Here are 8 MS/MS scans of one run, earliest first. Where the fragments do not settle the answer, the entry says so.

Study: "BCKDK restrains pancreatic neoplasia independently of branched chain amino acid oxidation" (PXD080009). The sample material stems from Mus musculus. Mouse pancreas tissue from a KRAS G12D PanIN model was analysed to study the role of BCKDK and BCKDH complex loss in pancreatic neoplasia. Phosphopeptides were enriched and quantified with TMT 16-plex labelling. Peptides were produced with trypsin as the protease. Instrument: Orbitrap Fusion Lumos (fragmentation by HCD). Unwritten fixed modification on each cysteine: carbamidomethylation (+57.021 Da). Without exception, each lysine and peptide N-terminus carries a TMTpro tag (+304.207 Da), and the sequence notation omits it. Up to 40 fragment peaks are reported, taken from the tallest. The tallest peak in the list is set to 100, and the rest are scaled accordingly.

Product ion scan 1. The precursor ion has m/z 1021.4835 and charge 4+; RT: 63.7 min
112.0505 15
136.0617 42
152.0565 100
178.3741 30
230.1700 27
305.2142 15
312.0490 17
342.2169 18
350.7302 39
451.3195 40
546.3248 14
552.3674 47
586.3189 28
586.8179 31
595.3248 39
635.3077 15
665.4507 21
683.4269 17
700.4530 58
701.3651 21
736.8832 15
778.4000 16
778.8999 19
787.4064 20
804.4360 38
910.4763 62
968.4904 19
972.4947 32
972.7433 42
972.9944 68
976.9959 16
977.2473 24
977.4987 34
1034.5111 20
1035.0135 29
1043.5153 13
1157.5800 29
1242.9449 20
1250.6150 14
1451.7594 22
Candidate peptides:
1. RRT[+79.9663]PMQDTEATPGEQT[+79.9663]PDRPQSGSGGSELTK: favoured, 70%
2. RRT[+79.9663]PMQDTEATPGEQTPDRPQSGSGGS[+79.9663]ELTK: outside chance, 5%
3. RRT[+79.9663]PMQDTEATPGEQTPDRPQS[+79.9663]GSGGSELTK: outside chance, 5%
4. none of these: outside chance, 20%
The site of the modification is ambiguous.
Protein match: Class A basic helix-loop-helix protein 15 (Bhlha15, Q9QYC3)
Peak assignments (top candidate): 910.48 [y(15)^2]; 700.45 [b(3)-H3PO4]; 552.37 [y(2)]; 451.32 [y(1)]; 350.73 [b(3)-H3PO4^2]; 804.44 [y(13)^2]; 586.82 [b(7)-H3PO4^2+i]; 1157.58 [y(20)-H3PO4^2]; 586.32 [b(7)-H3PO4^2]; 1451.76 [y(12)]; 665.45 [y(3)]; 701.37 [b(9)-H3PO4^2]; 787.41 [b(11)-H3PO4^2]; 635.31 [b(7)^2]; 736.88 [b(10)-H3PO4^2]; 305.21 [intact tag]

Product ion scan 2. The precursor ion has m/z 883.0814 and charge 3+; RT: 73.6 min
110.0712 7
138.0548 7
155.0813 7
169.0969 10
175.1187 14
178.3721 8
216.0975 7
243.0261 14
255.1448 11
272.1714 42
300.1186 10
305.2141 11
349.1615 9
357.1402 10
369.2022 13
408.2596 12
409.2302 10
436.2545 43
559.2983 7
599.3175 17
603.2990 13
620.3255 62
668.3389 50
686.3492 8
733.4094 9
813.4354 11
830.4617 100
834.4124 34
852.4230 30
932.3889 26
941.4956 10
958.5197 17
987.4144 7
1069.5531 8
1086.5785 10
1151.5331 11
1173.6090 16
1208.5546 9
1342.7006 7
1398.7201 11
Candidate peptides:
1. MYS[+79.9663]PSPSDGPASQQPLPNHPR: favoured, 65%
2. MYSPS[+79.9663]PSDGPASQQPLPNHPR: outside chance, 35%
The site of the modification is ambiguous.
Protein match: Protein transport protein Sec16A (Sec16a, E9QAT4)
Peak assignments (top candidate): 830.46 [y(7)]; 620.33 [y(5)]; 668.34 [b(3)-H3PO4]; 436.25 [b(1)]; 272.17 [y(2)]; 852.42 [b(5)-H3PO4]; 932.39 [b(5)-H2O]; 958.52 [y(8)]; 599.32 [b(2)]; 1173.61 [y(10)]; 175.12 [y(1)]; 603.30 [y(5)-NH3]; 408.26 [a(1)]; 305.21 [intact tag]; 255.14 [y(2)-NH3]; 1398.72 [y(13)]; 1151.53 [b(8)-H3PO4]; 813.44 [y(7)-NH3]; 941.50 [y(8)-NH3]; 169.10 [int(PA)]; 357.14 [int(PSDG)]; 409.23 [y(3)]; 1086.58 [y(9)]; 300.12 [int(PSD)]; 349.16 [int(PNH)]; 733.41 [y(6)]; 1208.55 [b(9)-H3PO4]; 1069.55 [y(9)-NH3]; 216.10 [int(SQ)]; 559.30 [int(PLPNH)]; 110.07 [immonium H]; 155.08 [int(GP)]

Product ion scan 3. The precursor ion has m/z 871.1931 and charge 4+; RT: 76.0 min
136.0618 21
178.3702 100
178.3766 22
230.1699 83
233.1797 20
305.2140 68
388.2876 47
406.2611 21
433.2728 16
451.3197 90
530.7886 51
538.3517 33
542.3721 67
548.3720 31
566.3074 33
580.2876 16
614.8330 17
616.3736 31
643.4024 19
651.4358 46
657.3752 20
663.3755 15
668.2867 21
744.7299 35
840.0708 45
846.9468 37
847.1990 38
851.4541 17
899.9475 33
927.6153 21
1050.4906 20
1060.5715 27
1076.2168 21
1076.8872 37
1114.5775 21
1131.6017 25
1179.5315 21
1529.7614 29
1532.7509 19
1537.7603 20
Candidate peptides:
1. TARPNSEAPLS[+79.9663]GSEDADDSNKLSK: uncertain, 50%
2. TARPNSEAPLSGS[+79.9663]EDADDSNKLSK: uncertain, 40%
The site of the modification is ambiguous.
Protein match: Eukaryotic translation initiation factor 5B (Eif5b, Q05D44)
Peak assignments (top candidate): 451.32 [y(1)]; 305.21 [intact tag]; 542.37 [y(4)^2]; 530.79 [b(7)^2]; 651.44 [y(3)]; 899.95 [b(15)-H3PO4^2]; 538.35 [y(2)]; 566.31 [b(8)^2]; 616.37 [b(3)-NH3]; 1529.76 [y(23)-H2O^2]; 1060.57 [b(7)]; 1131.60 [b(8)]; 1114.58 [b(8)-NH3]; 406.26 [b(1)]; 1050.49 [b(18)-H3PO4^2]; 614.83 [b(9)^2]

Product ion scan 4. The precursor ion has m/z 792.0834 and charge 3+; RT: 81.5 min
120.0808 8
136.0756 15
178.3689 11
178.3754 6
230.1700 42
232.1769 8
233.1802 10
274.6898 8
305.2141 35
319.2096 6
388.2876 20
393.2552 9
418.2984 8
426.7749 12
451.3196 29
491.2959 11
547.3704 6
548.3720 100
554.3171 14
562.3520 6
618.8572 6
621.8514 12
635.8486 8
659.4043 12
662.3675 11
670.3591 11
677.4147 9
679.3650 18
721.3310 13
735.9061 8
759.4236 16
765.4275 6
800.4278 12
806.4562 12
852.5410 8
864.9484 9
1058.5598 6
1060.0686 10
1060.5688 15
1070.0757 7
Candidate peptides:
1. KDEGS[+79.9663]YSLEEPK: secure, 98%
Share of listed intensity explained: 59%
Protein match: Syndecan-1 (Sdc1, P18828)
Peak assignments: 548.37 [y(2)]; 305.21 [intact tag]; 451.32 [y(1)]; 679.37 [b(7)-H3PO4^2]; 759.42 [prec-H3PO4^3]; 136.08 [immonium Y]; 554.32 [b(5)-H3PO4^2]; 426.77 [b(2)^2]; 659.40 [y(3)-H2O]; 806.46 [y(4)]; 800.43 [b(9)-H3PO4^2]; 491.30 [b(3)^2]; 677.41 [y(3)]; 864.95 [b(10)-H3PO4^2]; 852.54 [b(2)]; 735.91 [b(8)-H3PO4^2]; 274.69 [y(2)^2]; 635.85 [b(6)-H3PO4^2]

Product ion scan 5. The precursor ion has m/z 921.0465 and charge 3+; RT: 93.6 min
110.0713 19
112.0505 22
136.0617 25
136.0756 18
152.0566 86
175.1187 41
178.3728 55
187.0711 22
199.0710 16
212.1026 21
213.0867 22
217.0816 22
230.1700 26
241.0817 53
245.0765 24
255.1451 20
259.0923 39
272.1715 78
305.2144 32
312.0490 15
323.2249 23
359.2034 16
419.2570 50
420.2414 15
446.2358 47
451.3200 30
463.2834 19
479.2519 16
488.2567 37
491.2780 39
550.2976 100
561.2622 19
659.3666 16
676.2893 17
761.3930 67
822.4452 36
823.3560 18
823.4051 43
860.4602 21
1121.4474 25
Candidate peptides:
1. NMPNVSDSETYNS[+79.9663]DFDDSSPR: uncertain, 60%
2. NMPNVS[+79.9663]DSETYNSDFDDSSPR: outside chance, 20%
3. NMPNVSDS[+79.9663]ETYNSDFDDSSPR: outside chance, 10%
The site of the modification is ambiguous.
Protein match: Deoxynucleotidyltransferase terminal-interacting protein 2 (Dnttip2, Q8R2M2)
Peak assignments (top candidate): 550.30 [b(2)]; 272.17 [y(2)]; 761.39 [b(4)]; 419.26 [b(1)]; 446.24 [y(4)]; 175.12 [y(1)]; 305.21 [intact tag]; 1121.45 [y(10)-H3PO4]; 217.08 [int(SE)]; 212.10 [int(PN)]; 860.46 [b(5)]; 255.15 [y(2)-NH3]; 561.26 [y(5)]; 136.08 [immonium Y]; 823.36 [y(7)]; 676.29 [y(6)]; 359.20 [y(3)]; 199.07 [int(SE-H2O)]

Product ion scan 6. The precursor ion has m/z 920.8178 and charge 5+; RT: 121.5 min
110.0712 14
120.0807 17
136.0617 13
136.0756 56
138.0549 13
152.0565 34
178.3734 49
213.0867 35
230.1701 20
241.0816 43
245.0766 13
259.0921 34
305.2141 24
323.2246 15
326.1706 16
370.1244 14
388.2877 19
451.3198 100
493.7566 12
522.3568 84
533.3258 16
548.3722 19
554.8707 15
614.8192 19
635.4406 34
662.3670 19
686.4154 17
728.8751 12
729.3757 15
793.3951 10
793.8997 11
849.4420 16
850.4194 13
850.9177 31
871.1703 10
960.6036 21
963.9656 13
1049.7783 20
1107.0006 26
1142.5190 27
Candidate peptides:
1. IDEPNT[+79.9663]PYHNM[+15.9949]IGDDEDAYSDSEGNEVMTPDILAK: outside chance, 30%
2. IDEPNTPYHNM[+15.9949]IGDDEDAYSDSEGNEVMT[+79.9663]PDILAK: outside chance, 10%
3. IDEPNTPY[+79.9663]HNM[+15.9949]IGDDEDAYSDSEGNEVMTPDILAK: outside chance, 5%
4. none of these: uncertain, 55%
The site of the modification is ambiguous.
Peak assignments (top candidate): 451.32 [y(1)]; 522.36 [y(2)]; 136.08 [immonium Y]; 635.44 [y(3)]; 305.21 [intact tag]; 960.60 [y(6)]; 662.37 [b(3)]; 326.17 [int(PDI)]; 533.33 [b(2)]; 110.07 [immonium H]

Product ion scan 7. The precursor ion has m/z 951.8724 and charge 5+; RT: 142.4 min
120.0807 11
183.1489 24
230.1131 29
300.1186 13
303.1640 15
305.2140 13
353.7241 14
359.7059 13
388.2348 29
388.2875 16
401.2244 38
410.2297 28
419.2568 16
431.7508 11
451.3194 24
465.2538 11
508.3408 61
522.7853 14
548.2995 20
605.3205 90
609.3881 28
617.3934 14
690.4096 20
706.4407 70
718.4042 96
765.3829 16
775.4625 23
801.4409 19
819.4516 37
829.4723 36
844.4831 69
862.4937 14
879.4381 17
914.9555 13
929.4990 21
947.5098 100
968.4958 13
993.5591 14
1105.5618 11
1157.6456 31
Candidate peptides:
1. NEGITQPLPDSPKPMGTDQAIDALSSDFTCSS[+79.9663]PTGK: probable, 90%
Share of listed intensity explained: 74%
Protein match: Calpastatin (Cast, P51125)
Peak assignments: 947.51 [b(6)]; 718.40 [b(4)]; 605.32 [b(3)]; 706.44 [y(4)]; 508.34 [y(2)]; 819.45 [b(5)]; 829.47 [int(PDSPK)]; 1157.65 [b(8)]; 230.11 [int(TQ)]; 388.23 [y(5)-H3PO4^2]; 609.39 [y(3)]; 451.32 [y(1)]; 775.46 [y(5)-H3PO4]; 929.50 [b(6)-H2O]; 690.41 [a(4)]; 548.30 [b(2)]; 801.44 [b(5)-H2O]; 419.26 [b(1)]; 353.72 [y(4)^2]; 862.49 [y(6)-H3PO4]; 617.39 [int(SPK)]; 993.56 [b(13)^2]; 305.21 [intact tag]; 300.12 [int(PDS)]; 431.75 [y(6)-H3PO4^2]; 120.08 [immonium F]

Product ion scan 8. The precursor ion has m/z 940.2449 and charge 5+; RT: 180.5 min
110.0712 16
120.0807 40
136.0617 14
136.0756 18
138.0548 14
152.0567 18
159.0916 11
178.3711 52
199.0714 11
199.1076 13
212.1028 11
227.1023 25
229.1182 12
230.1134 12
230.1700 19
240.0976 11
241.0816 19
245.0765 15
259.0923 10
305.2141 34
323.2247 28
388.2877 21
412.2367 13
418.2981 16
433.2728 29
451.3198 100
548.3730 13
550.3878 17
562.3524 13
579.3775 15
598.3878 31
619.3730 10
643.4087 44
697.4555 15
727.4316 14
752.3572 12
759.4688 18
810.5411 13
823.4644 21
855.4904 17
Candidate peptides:
1. GAPLMQDEGQESLEEELDVLVLDDEGNQVSYS[+79.9663]PM[+15.9949]QK: uncertain, 40%
2. GAPLMQDEGQESLEEELDVLVLDDEGNQVS[+79.9663]YSPM[+15.9949]QK: outside chance, 10%
3. none of these: uncertain, 50%
The site of the modification is ambiguous.
Peak assignments (top candidate): 451.32 [y(1)]; 643.41 [b(4)]; 305.21 [intact tag]; 433.27 [b(2)]; 823.46 [y(4)]; 759.47 [y(4)-CH4SO]; 136.08 [immonium Y]; 579.38 [y(2)]; 562.35 [y(2)-NH3]; 412.24 [y(4)^2]